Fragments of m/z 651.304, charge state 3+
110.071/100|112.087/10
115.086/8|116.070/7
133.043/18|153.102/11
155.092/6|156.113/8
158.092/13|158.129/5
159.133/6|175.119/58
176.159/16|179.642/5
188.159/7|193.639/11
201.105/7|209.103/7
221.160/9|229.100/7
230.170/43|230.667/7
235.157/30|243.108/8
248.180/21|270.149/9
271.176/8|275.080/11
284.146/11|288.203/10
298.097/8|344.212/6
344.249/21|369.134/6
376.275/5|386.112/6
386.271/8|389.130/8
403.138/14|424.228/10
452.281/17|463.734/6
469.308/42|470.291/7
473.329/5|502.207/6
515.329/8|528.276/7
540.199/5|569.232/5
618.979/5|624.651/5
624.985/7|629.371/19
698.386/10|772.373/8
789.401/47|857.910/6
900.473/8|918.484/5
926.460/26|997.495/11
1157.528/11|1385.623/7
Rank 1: [TMT6plex]-RT[Phospho]PMC[Carbamidomethyl]AHC[Carbamidomethyl]NQVIR
Est. probability: 99%
Alternative assignments: none found
Mods: a TMT 6/10/11-plex tag on the N-terminus, phosphorylation on T2, carbamidomethylation on C5 and carbamidomethylation on C8
Calculated monoisotopic mass: 1950.8943 Da
Share of listed intensity explained: 69%
Annotated peaks: imm H (110.071), imm R-NH3 (112.087), imm C(cam) (133.043), y1-NH3 (158.092), y1 (175.119), b1^2 (193.639), int(PM-CO) (201.105), int(AH) (209.103), int(PM) (229.100), intact tag (230.170), b2-H3PO4^2 (235.157), int(NQ) (243.108), y2-NH3 (271.176), int(C[Carbamidomethyl]N) (275.080), b2^2 (284.146), y2 (288.203), int(HC[Carbamidomethyl]) (298.097), int(C[Carbamidomethyl]AH) (369.134), b1 (386.271), int(PMC[Carbamidomethyl]) (389.130), int(C[Carbamidomethyl]NQ) (403.138), y7^2 (463.734), b2-H3PO4 (469.308), int(C[Carbamidomethyl]NQV) (502.207), y4 (515.329), int(HC[Carbamidomethyl]NQ) (540.199), y5 (629.371), y6-NH3 (772.373), y6 (789.401), y7 (926.460), y8 (997.495), y9 (1157.528), y11 (1385.623)

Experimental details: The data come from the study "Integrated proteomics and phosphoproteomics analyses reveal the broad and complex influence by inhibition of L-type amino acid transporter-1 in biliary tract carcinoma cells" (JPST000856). The sample under study is from Homo sapiens. Conditions of this sample: strain: KKU-100; material: biliary tract cancer cells; extract: IMAC phosphopeptide enrichment. The protease used was trypsin. Which instrument? Q Exactive.